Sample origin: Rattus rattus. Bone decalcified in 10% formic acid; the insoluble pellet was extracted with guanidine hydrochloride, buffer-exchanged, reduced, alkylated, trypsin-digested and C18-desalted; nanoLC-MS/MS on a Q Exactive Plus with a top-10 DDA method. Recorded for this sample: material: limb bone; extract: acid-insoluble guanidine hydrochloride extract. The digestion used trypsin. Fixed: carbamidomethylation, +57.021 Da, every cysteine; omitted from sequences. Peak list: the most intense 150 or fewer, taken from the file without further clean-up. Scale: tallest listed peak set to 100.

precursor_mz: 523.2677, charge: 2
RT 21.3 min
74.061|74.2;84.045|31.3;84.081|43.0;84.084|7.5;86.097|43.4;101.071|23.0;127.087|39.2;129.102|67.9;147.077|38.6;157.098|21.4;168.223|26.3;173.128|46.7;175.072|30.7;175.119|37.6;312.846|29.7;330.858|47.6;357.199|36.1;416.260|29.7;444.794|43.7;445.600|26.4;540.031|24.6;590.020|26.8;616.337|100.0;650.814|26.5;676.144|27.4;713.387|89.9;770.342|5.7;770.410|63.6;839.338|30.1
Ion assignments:
ion	m/z
y5	616.34
y6	713.39
imm T	74.06
y7	770.41
imm L/I	86.10
a2	147.08
y1	175.12
y6^2+	357.20
imm Q-17	84.05
b2	175.07
y3	416.26
imm Q	101.07
Plausible peptides:
#1 SSTGPGE[Methyl]QLR | strong, 85%
#2 something else | very weak, 15%
PTMs: methylation on E7
Mass error: +0.8 ppm
Intensity explained: 53%
Bond coverage: 6 of 9
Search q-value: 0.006
From protein: Cartilage oligomeric matrix protein (Comp, P35444)
Protein positions: 640-649
Order not fixed by the main ion series: G6-E7, Q8-L9